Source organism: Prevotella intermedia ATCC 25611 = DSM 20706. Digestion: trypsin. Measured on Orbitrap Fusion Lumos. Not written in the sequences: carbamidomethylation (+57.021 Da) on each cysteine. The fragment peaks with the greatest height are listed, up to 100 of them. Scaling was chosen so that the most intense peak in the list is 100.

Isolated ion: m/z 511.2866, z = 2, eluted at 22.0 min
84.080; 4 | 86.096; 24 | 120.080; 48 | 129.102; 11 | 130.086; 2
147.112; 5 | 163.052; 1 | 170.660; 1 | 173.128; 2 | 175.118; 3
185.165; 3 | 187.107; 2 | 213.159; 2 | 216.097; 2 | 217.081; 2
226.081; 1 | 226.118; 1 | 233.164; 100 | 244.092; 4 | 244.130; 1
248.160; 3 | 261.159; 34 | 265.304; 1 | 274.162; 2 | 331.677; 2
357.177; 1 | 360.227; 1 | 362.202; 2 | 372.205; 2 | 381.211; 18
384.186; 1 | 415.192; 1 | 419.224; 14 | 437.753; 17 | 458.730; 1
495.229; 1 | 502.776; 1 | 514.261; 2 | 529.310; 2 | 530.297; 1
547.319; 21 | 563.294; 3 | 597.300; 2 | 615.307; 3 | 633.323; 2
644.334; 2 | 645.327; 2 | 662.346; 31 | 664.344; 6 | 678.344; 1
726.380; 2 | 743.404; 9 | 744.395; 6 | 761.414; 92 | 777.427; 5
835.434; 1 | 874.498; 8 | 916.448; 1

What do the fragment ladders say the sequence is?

For precursor m/z 511.2866 and charge 2+: neutral mass 1020.559 Da.

The y-ion series, read from the C-terminus, with a start of 19.018 (water plus a proton):
y1 147.112: +128.094 = K
y2 248.160: +101.048 = T
y3 362.202: +114.042 = N
y4 419.224: +57.022 = G
y5 547.319: +128.095 = K
y6 662.346: +115.027 = D
y7 761.414: +99.068 = V
y8 874.498: +113.084 = L/I
Subtract the last y ion from the whole peptide (MH+): 147.07 = F

The b ladder begins at 1.007 (a proton) and is read from the N-terminus:
b2 261.159: +260.152 = a gap (could be F + L/I, in either order)
b3 360.227: +99.068 = V

Matched to FIVDKGNTK, 1020.560 Da calc. These steps cannot tell L from I.

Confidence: 0.99
Annotation: 147.112 [y1], 248.160 [y2], 362.202 [y3], 419.224 [y4], 547.319 [y5], 274.162 [y5++], 662.346 [y6], 331.677 [y6++], 761.414 [y7], 381.211 [y7++], 874.498 [y8], 437.753 [y8++], 261.159 [b2], 360.227 [b3], 129.102 [y1-H2O], 130.086 [y1-NH3], 529.310 [y5-H2O], 530.297 [y5-NH3], 644.334 [y6-H2O], 743.404 [y7-H2O], 372.205 [y7-H2O++], 233.164 [a2], 502.776 [parent-NH3++], 185.165 [int. IV-CO], 213.159 [int. IV], 216.097 [int. NT], 244.130 [int. DK], 415.192 [int. DKGN], 84.080 [imm(K-NH3)], 86.096 [imm(L/I)], 120.080 [imm(F)]